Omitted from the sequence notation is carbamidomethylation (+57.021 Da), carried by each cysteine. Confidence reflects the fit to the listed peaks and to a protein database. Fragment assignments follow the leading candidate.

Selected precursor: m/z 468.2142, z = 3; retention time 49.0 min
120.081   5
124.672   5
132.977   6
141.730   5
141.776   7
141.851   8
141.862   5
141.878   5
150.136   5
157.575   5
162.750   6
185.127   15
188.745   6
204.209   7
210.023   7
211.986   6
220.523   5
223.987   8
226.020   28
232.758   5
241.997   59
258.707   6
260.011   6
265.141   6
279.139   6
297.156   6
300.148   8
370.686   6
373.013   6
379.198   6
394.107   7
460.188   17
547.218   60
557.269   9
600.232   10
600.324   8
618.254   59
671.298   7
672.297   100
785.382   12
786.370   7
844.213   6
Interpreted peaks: y1 = 185.127; y3 = 460.188; y4 = 547.218; y5 = 618.254; b4 = 557.269; b4(2+) = 279.139; b5 = 672.297; b6 = 785.382; b2-17 = 297.156; Imm-F = 120.081
Call: FR[+10.0083]DQDLASCDR[+10.0083]
Confidence: 0.99
Elemental formula: C43[13C]12H87N11[15N]8O21S
Mass error: -0.2 ppm
Share of listed intensity explained: 51%
Cleavages seen: 6 of 10
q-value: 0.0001
Organism: Homo sapiens
Observed mass: 1401.621 Da
Residues the ladder does not order: F1-Q4, C9-D10

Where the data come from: Source species: Homo sapiens. Proteolytic enzyme: trypsin. Note that the data were acquired on Orbitrap Fusion with HCD fragmentation.